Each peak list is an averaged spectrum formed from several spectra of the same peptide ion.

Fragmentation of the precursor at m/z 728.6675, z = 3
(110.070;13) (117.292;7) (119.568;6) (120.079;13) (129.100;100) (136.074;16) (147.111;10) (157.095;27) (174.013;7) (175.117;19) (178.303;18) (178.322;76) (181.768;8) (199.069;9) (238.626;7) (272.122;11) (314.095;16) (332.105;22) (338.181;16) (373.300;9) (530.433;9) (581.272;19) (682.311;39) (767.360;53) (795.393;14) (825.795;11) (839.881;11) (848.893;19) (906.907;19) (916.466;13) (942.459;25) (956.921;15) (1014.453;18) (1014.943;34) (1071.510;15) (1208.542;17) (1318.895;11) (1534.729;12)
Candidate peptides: {"GVDTDYPLDHEFITGGEYR": "99%"}
Elemental formula: C97H138N24O34 | Calculated mass: 2182.9807 Da | Share of listed intensity explained: 70% | Cleavages seen: 12 of 18 | Protein match: DNA gyrase subunit B (gyrB, P0AES6) | Protein's organism: Escherichia coli | Order not fixed by the main ion series: G1-V2, T4-D5, P7-D9, G15-E17
Annotation: 110.07 [immonium H], 120.08 [immonium F], 129.10 [a(2)], 136.07 [immonium Y], 157.10 [b(2)], 175.12 [y(1)], 272.12 [b(3)], 314.10 [DTD-H2O internal], 332.11 [DTD internal], 338.18 [y(2)], 581.27 [y(5)], 682.31 [y(6)], 767.36 [y(13)++], 795.39 [y(7)], 839.88 [y(14)-H2O++], 848.89 [y(14)++], 942.46 [y(8)], 956.92 [y(16)++], 1014.45 [y(17)++], 1014.94 [y(17)++ 13C], 1071.51 [y(9)], 1208.54 [y(10)]

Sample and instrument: The sample was prepared from Escherichia coli. The technique used to fragment the peptides was HCD.